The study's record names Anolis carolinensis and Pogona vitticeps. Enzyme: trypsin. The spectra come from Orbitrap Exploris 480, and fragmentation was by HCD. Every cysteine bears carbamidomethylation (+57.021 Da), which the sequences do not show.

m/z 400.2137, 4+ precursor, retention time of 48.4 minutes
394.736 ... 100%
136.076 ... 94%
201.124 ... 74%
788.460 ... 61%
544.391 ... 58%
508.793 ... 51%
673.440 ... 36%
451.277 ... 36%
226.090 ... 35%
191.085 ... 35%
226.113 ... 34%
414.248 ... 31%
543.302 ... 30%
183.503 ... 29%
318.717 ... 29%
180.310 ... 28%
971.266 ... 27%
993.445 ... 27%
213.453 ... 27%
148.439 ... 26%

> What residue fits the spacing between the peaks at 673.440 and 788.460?
Subtraction gives 115.020, which matches the residue mass of aspartate (D) (115.027).

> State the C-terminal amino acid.
R, that is, arginine.

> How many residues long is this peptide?
Its length is 13 residues.

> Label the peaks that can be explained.
y4 (544.391) | y5 (673.440) | y6 (788.460) | y6^2 (394.736) | y7^2 (451.277) | y8^2 (508.793) | b2 (201.124) | y9-H2O^2 (543.302) | Imm-Y (136.076)

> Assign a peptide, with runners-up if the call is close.
LSMYSDIDELKKR, secure

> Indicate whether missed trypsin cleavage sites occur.
2, C-terminal to K11 and K12.

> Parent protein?
Cytoskeleton-associated protein 4 (CKAP4, A0A6J0UGP7, Pogona vitticeps), residues 437 to 449.

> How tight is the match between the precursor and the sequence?
Expected m/z 400.2118; deviation +4.7 ppm.